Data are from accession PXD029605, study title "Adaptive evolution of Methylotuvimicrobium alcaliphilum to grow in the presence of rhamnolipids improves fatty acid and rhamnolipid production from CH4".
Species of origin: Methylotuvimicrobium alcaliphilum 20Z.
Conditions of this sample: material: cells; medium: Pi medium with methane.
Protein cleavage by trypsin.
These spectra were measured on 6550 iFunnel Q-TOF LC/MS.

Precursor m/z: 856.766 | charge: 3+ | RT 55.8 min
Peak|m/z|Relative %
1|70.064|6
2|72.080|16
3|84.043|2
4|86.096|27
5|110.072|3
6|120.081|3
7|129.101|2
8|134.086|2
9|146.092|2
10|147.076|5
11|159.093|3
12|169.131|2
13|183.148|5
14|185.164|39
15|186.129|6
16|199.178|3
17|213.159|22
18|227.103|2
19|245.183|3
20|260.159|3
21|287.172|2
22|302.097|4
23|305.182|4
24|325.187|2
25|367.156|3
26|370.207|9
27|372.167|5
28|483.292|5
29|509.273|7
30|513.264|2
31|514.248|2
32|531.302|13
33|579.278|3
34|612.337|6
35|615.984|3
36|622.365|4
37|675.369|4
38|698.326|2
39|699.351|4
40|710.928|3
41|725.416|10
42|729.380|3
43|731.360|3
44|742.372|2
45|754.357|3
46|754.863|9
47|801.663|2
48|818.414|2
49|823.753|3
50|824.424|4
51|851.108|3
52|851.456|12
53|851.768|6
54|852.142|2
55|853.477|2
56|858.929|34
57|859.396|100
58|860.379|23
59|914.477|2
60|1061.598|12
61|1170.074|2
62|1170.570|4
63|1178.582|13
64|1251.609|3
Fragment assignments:
- a2, 185.16
- imm. L/I, 86.10
- b2, 213.16
- imm. V, 72.08
- y24 2+, 1178.58
- y11 2+, 531.30
- y11, 1061.60
- y9, 851.46
- int LAGQ, 370.21
- y5, 509.27
- imm. P, 70.06
- y3, 305.18
- int N(deam)GE, 302.10
- y24-NH3 2+ M+1, 1170.57
- y6, 622.37
- y25 3+, 823.75
- b15 2+, 754.36
- parent-NH3 3+, 851.11
- b12, 1251.61
- imm. F, 120.08
- imm. H, 110.07
- b5, 514.25
- y1-H2O, 129.10
- imm. E-H2O, 84.04
- y3-H2O, 287.17
- b7, 742.37
- y24-NH3 2+, 1170.07
Top hit: VIN(deam)GELDGAHMLAGQPLGATIGFGTK
Confidence in the match: 0.65
Other possibilities: nothing close
Observed mass: 2567.276 Da